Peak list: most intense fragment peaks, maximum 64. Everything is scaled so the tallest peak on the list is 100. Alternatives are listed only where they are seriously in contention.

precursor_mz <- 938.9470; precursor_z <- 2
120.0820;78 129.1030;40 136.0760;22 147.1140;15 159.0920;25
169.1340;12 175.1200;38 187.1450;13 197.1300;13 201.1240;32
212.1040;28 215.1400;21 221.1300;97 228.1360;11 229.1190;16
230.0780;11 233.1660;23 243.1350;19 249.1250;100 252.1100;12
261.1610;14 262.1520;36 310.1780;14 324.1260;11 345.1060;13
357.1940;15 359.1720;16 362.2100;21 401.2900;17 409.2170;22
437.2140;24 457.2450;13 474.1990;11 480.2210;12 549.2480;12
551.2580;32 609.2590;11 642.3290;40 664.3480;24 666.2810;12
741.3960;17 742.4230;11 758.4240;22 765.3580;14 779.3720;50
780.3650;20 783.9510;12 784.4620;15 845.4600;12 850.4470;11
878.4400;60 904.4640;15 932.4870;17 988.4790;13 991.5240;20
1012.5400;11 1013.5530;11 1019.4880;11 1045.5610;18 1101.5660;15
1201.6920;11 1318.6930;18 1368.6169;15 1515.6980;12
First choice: TFIFSDFDYVGGAFYK
Estimated confidence: 0.99
PTMs: none
Calculated mass: 1875.8720 Da
Mass error: +4.0 ppm
Explained intensity: 36%
Bonds covered: 10 of 15
Order not fixed by the main ion series: T1-F2, S5-F7, G11-A13
Annotation: 120.0820 -> F immonium | 129.1030 -> y1-H2O | 136.0760 -> Y immonium | 147.1140 -> y1 | 221.1300 -> a2 | 249.1250 -> b2 | 310.1780 -> y2 | 362.2100 -> b3 | 457.2450 -> y3 | 642.3290 -> y6 | 741.3960 -> y7 | 904.4640 -> y8 | 1019.4880 -> y9 | 1368.6169 -> y12 | 1515.6980 -> y13

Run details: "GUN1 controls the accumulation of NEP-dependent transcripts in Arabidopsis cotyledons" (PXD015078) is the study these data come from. Taxon: Arabidopsis thaliana. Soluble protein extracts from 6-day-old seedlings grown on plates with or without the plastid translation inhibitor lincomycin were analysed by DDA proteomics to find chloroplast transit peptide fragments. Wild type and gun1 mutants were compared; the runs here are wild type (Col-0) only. Experimental condition: strain: Col-0; genotype: wild type; material: seedlings (cotyledons); treatment: none (no lincomycin); time: 6 days after sowing; extract: soluble protein fraction. The digest was prepared with trypsin. Run on Q Exactive.